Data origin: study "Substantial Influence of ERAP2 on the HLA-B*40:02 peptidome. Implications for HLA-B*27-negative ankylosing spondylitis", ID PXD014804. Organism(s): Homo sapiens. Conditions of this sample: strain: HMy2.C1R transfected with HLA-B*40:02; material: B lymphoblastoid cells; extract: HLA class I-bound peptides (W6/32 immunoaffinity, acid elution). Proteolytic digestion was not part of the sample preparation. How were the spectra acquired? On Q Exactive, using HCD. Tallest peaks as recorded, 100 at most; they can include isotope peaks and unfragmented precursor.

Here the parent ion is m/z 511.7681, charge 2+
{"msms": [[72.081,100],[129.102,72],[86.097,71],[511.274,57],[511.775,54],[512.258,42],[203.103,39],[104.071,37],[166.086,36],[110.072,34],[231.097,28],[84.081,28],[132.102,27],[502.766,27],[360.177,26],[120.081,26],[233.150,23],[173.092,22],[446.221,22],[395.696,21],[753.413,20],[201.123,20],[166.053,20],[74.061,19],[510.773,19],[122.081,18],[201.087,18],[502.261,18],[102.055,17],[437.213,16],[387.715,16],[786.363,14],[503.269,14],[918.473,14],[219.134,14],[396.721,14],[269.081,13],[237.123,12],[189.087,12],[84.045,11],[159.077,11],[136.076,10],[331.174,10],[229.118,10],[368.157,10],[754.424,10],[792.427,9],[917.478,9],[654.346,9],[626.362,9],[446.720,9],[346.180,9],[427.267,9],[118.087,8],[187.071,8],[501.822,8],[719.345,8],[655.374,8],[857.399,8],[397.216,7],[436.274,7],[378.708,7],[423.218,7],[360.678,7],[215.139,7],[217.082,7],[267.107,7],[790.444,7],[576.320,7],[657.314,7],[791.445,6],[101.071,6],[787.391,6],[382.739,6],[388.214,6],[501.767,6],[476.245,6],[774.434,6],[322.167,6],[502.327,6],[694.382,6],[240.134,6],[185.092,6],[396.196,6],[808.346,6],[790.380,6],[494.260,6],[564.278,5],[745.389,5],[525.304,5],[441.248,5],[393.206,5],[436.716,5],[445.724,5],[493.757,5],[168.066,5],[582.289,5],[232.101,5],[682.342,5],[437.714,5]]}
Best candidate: TEHTLHATL - 99%
Mods: none
Precursor mass error: +2.3 ppm
Explained intensity: 35%
Backbone bonds with an ion: 6 of 8
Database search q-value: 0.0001
Species: Homo sapiens
Observed mass: 1021.522 Da
Residues whose order the peaks leave open: T1-E2, T4-L5
Interpreted peaks: 74.061: a1, 84.045: imm. E-H2O, 86.097: imm. L/I, 102.055: imm. E, 110.072: imm. H, 132.102: y1, 203.103: a2, 215.139: y2-H2O, 231.097: b2, 232.101: b2 M+1, 233.150: y2, 360.177: b6(2+), 360.678: b6(2+) M+1, 368.157: b3, 387.715: y7-H2O(2+), 388.214: y7-H2O(2+) M+1, 395.696: b7(2+), 396.196: b7(2+) M+1, 396.721: y7(2+), 437.213: b8-H2O(2+), 437.714: b8-H2O(2+) M+1, 441.248: y4, 446.221: b8(2+), 446.720: b8(2+) M+1, 502.766: prec-H2O(2+), 503.269: prec-H2O(2+) M+1, 564.278: b5-H2O, 582.289: b5, 655.374: y6, 719.345: b6, 774.434: y7-H2O, 790.380: b7, 792.427: y7